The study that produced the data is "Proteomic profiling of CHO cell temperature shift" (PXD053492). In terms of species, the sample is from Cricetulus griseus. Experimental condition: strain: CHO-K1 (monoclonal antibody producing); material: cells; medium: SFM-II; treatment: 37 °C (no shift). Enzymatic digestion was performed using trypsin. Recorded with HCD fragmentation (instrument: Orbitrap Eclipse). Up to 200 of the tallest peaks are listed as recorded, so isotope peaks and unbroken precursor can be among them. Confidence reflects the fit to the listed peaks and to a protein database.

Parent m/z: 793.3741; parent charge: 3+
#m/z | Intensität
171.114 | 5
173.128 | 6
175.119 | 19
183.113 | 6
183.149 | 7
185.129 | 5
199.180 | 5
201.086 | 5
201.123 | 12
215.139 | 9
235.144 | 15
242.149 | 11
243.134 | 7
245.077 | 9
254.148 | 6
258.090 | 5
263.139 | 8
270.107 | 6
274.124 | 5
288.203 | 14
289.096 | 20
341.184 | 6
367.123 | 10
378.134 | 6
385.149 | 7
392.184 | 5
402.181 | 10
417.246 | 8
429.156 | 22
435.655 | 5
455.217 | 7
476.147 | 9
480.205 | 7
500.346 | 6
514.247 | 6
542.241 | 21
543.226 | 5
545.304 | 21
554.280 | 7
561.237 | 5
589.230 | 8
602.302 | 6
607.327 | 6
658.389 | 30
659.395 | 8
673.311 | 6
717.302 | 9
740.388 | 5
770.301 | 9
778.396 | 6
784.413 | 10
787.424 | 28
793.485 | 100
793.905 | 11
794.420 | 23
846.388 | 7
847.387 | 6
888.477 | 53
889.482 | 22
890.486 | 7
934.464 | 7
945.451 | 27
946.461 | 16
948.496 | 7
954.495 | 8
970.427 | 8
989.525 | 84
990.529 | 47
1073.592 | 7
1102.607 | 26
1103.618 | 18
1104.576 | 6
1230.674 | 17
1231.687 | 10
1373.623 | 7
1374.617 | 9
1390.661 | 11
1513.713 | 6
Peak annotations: 173.128 = internal-SL-CO; 175.119 = y1; 183.113 = internal-SL-H2O; 201.123 = internal-SL; 215.139 = internal-LT; 242.149 = internal-LQ; 243.134 = internal-EL; 245.077 = b2; 274.124 = internal-C(cam)L; 288.203 = y2; 289.096 = internal-C(cam)Q; 402.181 = internal-C(cam)LQ; 417.246 = y3; 476.147 = b4; 545.304 = y4; 561.237 = a5; 589.230 = b5; 607.327 = y10-NH3++; 658.389 = y5; 659.395 = y5 13C; 787.424 = y6; 888.477 = y7; 889.482 = y7 13C; 890.486 = y7 13C2; 970.427 = b9-H2O; 989.525 = y8; 990.529 = y8 13C; 1102.607 = y9; 1103.618 = y9 13C; 1230.674 = y10; 1231.687 = y10 13C
Call: EDAC(cam)LQASLC(cam)QLTTELQELR
Estimated probability: 90%
Mass error: -10.5 ppm; Backbone bonds with an ion: 13 of 19; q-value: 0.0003; Protein match: Kinetochore protein Spc24 (Spc24, A0A9J7JNN2); Position in protein: 97-116; Protein's organism: Cricetulus griseus; Precursor neutral mass: 2377.100 Da